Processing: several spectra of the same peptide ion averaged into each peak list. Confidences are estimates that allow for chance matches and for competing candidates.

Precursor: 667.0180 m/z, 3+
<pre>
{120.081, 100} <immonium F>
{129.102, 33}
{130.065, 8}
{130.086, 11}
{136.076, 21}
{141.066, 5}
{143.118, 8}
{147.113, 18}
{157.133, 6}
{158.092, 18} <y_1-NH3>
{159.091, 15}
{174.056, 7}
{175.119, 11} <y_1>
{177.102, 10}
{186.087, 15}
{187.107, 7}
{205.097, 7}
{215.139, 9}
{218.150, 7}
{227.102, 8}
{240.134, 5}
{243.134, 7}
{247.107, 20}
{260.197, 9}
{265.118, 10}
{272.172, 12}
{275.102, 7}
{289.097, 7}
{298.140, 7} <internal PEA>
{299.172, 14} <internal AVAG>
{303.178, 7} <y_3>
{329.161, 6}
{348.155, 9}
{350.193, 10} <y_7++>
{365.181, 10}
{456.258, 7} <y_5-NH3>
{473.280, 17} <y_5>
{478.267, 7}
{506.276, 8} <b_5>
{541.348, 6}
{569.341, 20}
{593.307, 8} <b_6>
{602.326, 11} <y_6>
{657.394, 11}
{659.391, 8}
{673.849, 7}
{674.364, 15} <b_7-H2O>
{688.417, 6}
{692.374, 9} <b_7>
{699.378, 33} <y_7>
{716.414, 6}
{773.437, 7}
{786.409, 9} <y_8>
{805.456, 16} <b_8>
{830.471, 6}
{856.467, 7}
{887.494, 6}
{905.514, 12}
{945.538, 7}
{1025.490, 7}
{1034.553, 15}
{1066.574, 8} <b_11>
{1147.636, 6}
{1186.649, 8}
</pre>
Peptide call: (fo)-IGAVHSVIFGGFSPEAVAGR, 70%; else IGAVHS(fo)VIFGGFSPEAVAGR, 25%
The site of the modification is ambiguous.
Source protein: Acetyl-coenzyme A synthetase (acs, P27550) | Protein's organism: Escherichia coli

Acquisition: Species sampled: Escherichia coli. Ion dissociation was performed by HCD.